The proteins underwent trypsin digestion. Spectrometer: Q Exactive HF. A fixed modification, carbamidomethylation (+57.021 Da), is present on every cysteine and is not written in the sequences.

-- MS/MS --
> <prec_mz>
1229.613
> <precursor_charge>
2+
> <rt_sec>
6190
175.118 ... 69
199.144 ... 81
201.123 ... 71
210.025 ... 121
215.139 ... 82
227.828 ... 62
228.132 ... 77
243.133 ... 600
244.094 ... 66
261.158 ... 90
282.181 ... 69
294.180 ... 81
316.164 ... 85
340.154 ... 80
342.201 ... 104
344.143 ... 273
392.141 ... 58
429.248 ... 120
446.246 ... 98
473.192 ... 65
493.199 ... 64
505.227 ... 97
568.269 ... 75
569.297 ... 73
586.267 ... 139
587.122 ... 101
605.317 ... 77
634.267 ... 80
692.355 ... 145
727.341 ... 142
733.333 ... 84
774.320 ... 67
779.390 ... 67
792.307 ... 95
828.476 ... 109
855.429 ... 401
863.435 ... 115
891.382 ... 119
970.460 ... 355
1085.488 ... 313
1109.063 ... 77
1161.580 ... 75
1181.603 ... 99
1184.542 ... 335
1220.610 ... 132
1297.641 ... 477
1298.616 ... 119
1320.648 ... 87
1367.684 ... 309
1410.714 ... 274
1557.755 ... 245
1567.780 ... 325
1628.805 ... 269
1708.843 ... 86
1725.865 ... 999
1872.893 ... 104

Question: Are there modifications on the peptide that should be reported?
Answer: Nope.

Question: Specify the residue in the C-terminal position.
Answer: Lysine, written K.

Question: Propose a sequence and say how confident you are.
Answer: IEVEDFPAFILVDDKGNDFFK (0.99)

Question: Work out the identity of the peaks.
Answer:
215.139: a2
243.133: b2
261.158: int(FI)
294.180: y2
316.164: int(FPA)
342.201: b3
344.143: int(VED)
392.141: int(EDF)
429.248: int(PAFI)
568.269: b5-H2O
586.267: b5
727.341: y6
733.333: b6
779.390: y13++
855.429: y7
863.435: y15++
970.460: y8
1085.488: y9
1161.580: b10
1184.542: y10
1220.610: p-H2O++
1297.641: y11
1410.714: y12
1557.755: y13
1628.805: y14
1708.843: y15-NH3
1725.865: y15

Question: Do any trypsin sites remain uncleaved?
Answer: Uncut after K15; total 1.

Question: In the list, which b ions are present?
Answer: b2, b3, b5, b6 and b10.